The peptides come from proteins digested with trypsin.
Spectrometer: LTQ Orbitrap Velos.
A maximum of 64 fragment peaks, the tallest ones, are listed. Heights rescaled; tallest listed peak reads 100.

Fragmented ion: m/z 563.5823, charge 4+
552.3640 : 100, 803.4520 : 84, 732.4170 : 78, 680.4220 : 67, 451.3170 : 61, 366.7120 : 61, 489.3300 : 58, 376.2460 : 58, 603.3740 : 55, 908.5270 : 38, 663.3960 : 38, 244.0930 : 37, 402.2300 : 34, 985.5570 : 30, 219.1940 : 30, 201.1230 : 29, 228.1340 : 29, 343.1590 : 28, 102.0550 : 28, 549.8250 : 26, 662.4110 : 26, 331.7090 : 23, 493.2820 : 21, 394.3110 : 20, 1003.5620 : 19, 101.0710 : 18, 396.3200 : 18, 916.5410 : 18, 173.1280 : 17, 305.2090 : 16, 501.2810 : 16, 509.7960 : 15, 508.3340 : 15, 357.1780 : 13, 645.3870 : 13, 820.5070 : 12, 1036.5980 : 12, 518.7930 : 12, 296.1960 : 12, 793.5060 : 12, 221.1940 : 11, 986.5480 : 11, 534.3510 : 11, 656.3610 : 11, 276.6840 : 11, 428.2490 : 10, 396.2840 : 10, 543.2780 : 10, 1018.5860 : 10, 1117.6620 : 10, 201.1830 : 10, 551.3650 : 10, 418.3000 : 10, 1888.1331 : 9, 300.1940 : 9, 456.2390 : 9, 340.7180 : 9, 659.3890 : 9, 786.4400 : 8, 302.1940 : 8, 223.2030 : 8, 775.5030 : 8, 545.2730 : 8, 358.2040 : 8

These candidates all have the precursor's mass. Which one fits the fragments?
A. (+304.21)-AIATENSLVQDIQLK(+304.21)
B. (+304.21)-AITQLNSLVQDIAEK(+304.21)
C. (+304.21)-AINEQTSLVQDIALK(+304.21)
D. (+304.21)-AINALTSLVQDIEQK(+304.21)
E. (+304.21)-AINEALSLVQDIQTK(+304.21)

Candidate E. Count the b and y ions that match: 3 for A, 3 for B, 5 for C, 4 for D and 16 for E.

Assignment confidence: 0.99
Assigned peaks: 451.3170 y1; 552.3640 y2; 276.6840 y2++; 680.4220 y3; 340.7180 y3++; 793.5060 y4; 908.5270 y5; 1036.5980 y6; 518.7930 y6++; 376.2460 b1; 489.3300 b2; 603.3740 b3; 732.4170 b4; 803.4520 b5; 916.5410 b6; 1003.5620 b7; 534.3510 y2-H2O; 662.4110 y3-H2O; 663.3960 y3-NH3; 331.7090 y3-H2O++; 775.5030 y4-H2O; 1018.5860 y6-H2O; 509.7960 y6-H2O++; 1117.6620 y7-H2O; 659.3890 y9-H2O++; 786.4400 b5-NH3; 985.5570 b7-H2O; 986.5480 b7-NH3; 173.1280 LS-CO internal; 201.1230 LS internal; 228.1340 IN internal; 244.0930 NE internal; 343.1590 VQD internal; 357.1780 INE internal; 428.2490 SLVQ internal; 101.0710 immonium Q; 102.0550 immonium E; 305.2090 intact tag